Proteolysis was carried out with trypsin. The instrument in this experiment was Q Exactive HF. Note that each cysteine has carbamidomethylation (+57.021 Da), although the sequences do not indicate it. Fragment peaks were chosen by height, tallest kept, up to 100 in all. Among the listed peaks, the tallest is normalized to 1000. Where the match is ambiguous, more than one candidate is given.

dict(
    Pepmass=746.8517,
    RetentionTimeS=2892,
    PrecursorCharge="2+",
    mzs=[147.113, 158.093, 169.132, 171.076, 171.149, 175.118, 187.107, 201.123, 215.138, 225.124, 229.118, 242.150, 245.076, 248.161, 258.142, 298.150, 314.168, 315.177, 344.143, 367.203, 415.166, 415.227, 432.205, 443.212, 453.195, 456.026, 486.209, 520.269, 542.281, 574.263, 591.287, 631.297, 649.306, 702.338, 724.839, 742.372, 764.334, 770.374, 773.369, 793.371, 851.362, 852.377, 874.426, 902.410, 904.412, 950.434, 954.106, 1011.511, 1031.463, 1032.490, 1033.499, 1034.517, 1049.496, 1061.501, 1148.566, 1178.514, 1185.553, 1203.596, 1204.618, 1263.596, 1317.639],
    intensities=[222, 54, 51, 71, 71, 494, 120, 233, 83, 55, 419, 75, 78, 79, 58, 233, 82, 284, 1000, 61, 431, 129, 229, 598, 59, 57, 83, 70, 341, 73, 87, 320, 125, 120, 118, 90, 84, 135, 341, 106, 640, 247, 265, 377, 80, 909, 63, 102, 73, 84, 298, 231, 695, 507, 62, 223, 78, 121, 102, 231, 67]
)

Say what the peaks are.
158.09 y1-17
175.12 y1
298.15 b3-17
315.18 b3
432.21 y3
486.21 y4-17
574.26 b5-17
591.29 b5
631.30 y6
702.34 y7
773.37 y8
902.41 y9
1031.46 y10
1033.50 a11
1061.50 b11
1178.51 y11

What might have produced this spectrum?
TGRFEEAAGAAPCR
Match probability: 99%

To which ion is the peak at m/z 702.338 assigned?
That peak, m/z 702.338, is y7: the last 7 residues (AGAAPCR), charge 1+.

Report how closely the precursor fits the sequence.
m/z (calc) = 746.8517; error = 0.0 ppm.